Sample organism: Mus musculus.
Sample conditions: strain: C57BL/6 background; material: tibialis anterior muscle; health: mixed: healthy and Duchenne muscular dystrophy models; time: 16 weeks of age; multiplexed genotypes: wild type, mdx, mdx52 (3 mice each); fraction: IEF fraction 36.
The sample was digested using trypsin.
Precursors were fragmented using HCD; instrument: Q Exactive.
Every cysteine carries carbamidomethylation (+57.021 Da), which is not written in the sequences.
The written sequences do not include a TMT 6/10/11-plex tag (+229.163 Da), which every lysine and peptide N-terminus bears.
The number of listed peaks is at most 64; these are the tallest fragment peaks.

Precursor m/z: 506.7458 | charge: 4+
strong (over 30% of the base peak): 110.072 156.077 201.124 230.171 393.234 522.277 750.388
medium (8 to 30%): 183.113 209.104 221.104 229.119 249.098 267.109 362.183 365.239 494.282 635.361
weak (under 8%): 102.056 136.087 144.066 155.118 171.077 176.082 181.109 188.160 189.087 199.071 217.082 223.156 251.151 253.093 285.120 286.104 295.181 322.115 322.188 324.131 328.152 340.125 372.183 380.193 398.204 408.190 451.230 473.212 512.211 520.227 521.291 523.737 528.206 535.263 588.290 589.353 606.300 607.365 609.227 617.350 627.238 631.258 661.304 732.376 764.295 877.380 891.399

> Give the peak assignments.
y1 156.077
y2 285.120
y3 398.204
y4 535.263
y5 606.300
y6++ 372.183
y8++ 473.212
y9++ 523.737
b1 393.234
b2 522.277
b3 635.361
b4 750.388
y2-H2O 267.109
y3-H2O 380.193
y5-H2O 588.290
b3-H2O 617.350
b4-H2O 732.376
a1 365.239
a2 494.282
a3 607.365
int(TS-H2O) 171.077
int(HA-CO) 181.109
int(TS) 189.087
int(DT-H2O) 199.071
int(ID-CO) 201.124
int(HA) 209.104
int(DT) 217.082
int(HL-CO) 223.156
int(ID) 229.119
int(HL) 251.151
int(DH) 253.093
int(SDH-H2O) 322.115
int(AHL) 322.188
int(DHA) 324.131
int(SDH) 340.125
int(AHLE) 451.230
immonium E 102.056
immonium H 110.072
cleaved tag 230.171

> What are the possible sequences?
YEIDLDTSDHAHLEH (confidence 99%)

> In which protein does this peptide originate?
ATP-dependent 6-phosphofructokinase, muscle type (Pfkm, P47857), residues 755 to 769.